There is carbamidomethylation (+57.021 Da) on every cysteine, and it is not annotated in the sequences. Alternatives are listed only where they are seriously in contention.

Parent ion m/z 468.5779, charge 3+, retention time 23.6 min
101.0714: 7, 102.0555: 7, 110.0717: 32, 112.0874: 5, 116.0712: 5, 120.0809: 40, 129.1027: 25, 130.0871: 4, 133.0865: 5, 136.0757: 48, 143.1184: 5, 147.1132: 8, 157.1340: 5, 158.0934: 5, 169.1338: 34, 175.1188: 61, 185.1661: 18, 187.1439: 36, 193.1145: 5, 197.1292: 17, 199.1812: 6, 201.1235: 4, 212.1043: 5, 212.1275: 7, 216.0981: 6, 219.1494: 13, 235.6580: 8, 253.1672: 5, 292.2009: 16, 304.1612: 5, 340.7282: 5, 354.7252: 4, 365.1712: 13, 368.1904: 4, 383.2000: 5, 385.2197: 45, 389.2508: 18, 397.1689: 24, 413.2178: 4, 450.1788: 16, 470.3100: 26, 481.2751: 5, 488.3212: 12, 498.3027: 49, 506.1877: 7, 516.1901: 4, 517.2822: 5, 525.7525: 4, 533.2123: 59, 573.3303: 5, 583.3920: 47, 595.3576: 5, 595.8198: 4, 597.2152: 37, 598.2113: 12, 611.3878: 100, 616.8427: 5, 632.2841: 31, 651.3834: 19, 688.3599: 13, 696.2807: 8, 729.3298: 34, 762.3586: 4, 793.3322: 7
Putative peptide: IRDLLPVM(ox)CDR [0.99]
Calculated monoisotopic mass: 1402.7061 Da | Intensity explained: 54% | Cleavages seen: 7 of 10 | Protein match: Ubiquitin carboxyl-terminal hydrolase 7 (USP7, Q93009) | Residues: 713-723 | Species: Homo sapiens | Measured neutral mass: 1402.712 Da
What each peak is: 611.39 b5 | 175.12 y1 | 533.21 y4-CH4SO | 498.30 b4 | 583.39 a5 | 385.22 b3 | 597.22 y4 | 729.33 y6-CH4SO | 632.28 y5-CH4SO | 470.31 a4 | 397.17 y6^2 | 450.18 y3 | 365.17 y6-CH4SO^2 | 696.28 y5 | 793.33 y6 | 193.11 b3^2 | 112.09 immonium R-NH3 | 253.17 b2-NH3 | 481.28 b4-NH3 | 158.09 y1-NH3 | 354.73 b6^2 | 368.19 b3-NH3

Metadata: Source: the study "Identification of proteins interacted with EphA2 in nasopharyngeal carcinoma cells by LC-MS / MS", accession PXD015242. Sample origin: Homo sapiens. Experimental condition: strain: 5-8F nasopharyngeal carcinoma cell line; material: cell lysate; health: nasopharyngeal carcinoma; extract: anti-EphA2 co-immunoprecipitate, SDS-PAGE in-gel tryptic digest. Proteins were digested with trypsin. Mass spectrometer Q Exactive, fragmentation HCD.